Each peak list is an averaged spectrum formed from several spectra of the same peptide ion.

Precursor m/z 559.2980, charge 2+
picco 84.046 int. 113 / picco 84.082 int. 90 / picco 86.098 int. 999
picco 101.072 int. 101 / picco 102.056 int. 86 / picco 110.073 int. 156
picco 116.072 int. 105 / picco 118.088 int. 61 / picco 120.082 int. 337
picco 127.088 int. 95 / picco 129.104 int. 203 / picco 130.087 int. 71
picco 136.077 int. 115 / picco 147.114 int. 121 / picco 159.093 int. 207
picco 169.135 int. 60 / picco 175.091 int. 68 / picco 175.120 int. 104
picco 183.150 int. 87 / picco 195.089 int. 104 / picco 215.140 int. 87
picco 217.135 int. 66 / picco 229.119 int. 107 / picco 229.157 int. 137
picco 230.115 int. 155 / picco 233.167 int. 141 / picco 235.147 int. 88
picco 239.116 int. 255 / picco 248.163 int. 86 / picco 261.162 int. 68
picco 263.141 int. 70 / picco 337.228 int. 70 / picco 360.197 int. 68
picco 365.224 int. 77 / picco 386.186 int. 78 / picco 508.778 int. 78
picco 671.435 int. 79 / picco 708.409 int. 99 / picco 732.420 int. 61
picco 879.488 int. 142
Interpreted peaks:
147.114	y1 +K
248.163	y2 +T
732.420	y6
879.488	y7 +F
508.778	y8^2+ +H
239.116	b2 +TH
386.186	b3 +F
129.104	y1-H2O
130.087	y1-NH3
215.140	internal LT
233.167	internal FL-CO
261.162	internal FL
84.046	imm(E-H2O)
84.082	imm(K-NH3)
86.098	imm(L/I)
102.056	imm(E)
110.073	imm(H)
120.082	imm(F)
ID: THFLEELTK
Certainty: 99%
Lower-ranked matches: -
Modifications: none
Elemental formula: C51H80N12O16
Matched intensity: 60%
Protein: Enolase (eno, P0A6P9)
Organism: Escherichia coli

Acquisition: In terms of species, the sample is from Escherichia coli. Fragmented using HCD.